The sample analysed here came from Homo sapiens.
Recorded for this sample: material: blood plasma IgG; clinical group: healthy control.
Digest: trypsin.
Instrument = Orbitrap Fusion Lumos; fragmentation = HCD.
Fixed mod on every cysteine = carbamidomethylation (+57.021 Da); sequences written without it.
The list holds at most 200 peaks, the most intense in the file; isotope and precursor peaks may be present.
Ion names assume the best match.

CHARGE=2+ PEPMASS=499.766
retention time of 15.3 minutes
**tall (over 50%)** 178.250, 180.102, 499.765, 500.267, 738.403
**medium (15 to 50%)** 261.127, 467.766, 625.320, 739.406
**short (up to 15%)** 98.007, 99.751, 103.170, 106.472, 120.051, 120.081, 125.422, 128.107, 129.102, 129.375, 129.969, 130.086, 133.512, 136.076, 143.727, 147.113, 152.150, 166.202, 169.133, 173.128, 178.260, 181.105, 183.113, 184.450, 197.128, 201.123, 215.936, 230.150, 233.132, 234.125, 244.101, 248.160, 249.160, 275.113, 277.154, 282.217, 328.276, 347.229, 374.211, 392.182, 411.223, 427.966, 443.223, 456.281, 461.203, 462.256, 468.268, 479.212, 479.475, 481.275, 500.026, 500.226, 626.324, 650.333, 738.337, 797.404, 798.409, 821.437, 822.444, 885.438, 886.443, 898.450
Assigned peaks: no assignments
Likeliest peptide: no reliable match
Measured neutral mass: 997.517 Da